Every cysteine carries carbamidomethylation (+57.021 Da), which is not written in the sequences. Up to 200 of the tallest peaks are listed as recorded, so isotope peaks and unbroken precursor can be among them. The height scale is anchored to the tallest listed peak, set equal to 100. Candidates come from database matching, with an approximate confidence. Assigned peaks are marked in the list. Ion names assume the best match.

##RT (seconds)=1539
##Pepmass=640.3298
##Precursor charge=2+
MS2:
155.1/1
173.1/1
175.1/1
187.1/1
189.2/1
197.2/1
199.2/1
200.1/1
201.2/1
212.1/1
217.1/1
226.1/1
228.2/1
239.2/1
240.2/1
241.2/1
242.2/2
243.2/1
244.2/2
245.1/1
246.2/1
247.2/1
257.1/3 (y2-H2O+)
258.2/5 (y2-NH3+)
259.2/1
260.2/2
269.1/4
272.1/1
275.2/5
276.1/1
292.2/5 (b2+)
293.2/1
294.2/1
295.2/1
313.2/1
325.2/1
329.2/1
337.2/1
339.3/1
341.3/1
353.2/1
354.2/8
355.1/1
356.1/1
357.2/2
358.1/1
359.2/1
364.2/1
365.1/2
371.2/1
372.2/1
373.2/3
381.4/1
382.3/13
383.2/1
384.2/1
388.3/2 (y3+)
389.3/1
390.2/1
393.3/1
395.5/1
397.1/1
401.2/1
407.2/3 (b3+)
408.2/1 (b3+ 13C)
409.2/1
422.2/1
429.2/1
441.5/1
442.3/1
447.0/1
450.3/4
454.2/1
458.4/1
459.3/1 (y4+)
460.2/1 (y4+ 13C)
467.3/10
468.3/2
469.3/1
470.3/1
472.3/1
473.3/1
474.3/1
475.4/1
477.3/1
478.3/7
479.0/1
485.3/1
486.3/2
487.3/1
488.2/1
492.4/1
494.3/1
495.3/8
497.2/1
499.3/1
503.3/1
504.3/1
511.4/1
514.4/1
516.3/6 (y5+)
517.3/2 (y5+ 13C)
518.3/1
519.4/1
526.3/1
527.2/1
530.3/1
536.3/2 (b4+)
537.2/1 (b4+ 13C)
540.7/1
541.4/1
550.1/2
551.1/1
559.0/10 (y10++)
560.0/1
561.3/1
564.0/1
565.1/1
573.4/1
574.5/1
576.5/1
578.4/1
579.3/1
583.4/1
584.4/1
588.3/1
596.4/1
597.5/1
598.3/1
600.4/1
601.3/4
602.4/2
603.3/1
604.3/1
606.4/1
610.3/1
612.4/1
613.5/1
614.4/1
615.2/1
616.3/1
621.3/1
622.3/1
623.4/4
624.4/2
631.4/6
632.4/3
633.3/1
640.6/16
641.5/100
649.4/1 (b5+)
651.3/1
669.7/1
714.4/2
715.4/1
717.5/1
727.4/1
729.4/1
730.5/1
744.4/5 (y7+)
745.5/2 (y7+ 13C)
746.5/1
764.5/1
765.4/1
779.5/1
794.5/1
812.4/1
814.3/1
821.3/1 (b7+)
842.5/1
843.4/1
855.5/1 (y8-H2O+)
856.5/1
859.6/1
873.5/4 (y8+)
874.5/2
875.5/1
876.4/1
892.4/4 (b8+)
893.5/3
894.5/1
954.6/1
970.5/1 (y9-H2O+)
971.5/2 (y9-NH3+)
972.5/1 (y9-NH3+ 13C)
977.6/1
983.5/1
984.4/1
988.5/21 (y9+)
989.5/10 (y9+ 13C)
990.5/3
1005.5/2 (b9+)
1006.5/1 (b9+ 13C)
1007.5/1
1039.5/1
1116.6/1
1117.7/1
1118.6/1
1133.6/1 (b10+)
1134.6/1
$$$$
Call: YKDEIDGAIQK - 0.99
Modifications: none | Elemental formula: C56H90N14O20 | Calculated mass: 1278.6456 Da | Error: -0.4 ppm | Bonds covered: 10 of 10 | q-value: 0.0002 | Residues whose order the peaks leave open: none

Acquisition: Sample details: organism: enrichment culture (Acetobacterium wieringae and Comamonas sp.); material: cells; medium: H2/bicarbonate minimal medium; treatment: isoprene; time: 10 days. The peptides result from digestion with trypsin. Acquisition details: instrument Orbitrap Fusion Lumos, fragmentation HCD. Low-resolution MS/MS; allow 0.5 m/z on fragment masses.